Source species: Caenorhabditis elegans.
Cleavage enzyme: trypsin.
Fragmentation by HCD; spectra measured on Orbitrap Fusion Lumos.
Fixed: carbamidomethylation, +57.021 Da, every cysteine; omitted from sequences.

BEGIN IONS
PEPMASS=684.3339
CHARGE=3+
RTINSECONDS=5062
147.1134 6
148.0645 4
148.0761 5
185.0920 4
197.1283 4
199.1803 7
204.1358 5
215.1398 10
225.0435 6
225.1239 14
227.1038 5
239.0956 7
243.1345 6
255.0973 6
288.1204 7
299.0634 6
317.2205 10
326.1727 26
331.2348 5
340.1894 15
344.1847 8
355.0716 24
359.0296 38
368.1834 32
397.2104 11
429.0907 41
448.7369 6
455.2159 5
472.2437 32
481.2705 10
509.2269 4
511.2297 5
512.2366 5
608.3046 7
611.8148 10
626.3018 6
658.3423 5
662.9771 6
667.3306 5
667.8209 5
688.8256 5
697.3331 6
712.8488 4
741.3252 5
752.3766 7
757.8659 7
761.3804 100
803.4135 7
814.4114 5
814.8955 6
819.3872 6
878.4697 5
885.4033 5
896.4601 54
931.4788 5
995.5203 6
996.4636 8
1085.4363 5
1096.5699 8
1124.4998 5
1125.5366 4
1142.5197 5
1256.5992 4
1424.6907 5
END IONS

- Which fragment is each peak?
  147.11 y1 +K, 472.24 y4 +STH, 896.46 y10, 448.74 y10++, 995.52 y11 +V, 1096.57 y12 +T, 1256.60 y13 +C, 1424.69 y15 +PA, 712.85 y15++, 761.38 y16++ +P, 243.13 b2 +[+42.0106]-SL, 344.18 b3 +T, 455.22 y4-NH3, 752.38 y16-H2O++, 225.12 b2-H2O, 326.17 b3-H2O, 397.21 b4-H2O, 512.24 b5-H2O, 215.14 a2, 197.13 int(VP), 288.12 int(TAD)

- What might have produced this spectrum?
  {"[+42.0106]-SLTADPPACTVPAAGGASTHK": "high, 99%"}

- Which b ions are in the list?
  b2 and b3.

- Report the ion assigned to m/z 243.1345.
  The peak at m/z 243.1345 is b2: the first 2 residues (SL), charge 1+.

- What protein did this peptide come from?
  MSP domain-containing protein (msd-2, G5EEJ7), residues 2 to 22.